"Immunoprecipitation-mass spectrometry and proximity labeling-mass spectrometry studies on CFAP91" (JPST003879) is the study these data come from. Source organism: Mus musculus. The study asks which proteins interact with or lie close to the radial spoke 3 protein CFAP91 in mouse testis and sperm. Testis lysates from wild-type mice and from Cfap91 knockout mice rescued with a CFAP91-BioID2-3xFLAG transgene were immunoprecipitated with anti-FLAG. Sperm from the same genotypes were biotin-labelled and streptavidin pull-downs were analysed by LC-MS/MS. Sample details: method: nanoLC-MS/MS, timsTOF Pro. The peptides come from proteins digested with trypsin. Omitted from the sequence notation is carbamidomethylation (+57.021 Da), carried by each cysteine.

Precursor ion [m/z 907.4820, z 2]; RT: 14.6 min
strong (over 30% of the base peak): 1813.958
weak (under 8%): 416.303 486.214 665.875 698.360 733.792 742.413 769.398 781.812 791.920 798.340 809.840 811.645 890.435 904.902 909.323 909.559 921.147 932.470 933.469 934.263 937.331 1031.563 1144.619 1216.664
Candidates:
  GLADELALVDADTNKLR, 90%
Chemical formula: C77H132N22O28 | Theoretical neutral mass: 1812.9581 Da | Share of listed intensity explained: 65% | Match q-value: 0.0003 | Measured neutral mass: 1812.949 Da | Order not fixed by the main ion series: G1-E5, L6-A7, L8-V9, D10-R17
Fragment ions: {"y8": 932.470, "y10": 1144.619, "b5": 486.214, "precursor": 1813.958, "y8 isotope": 933.469}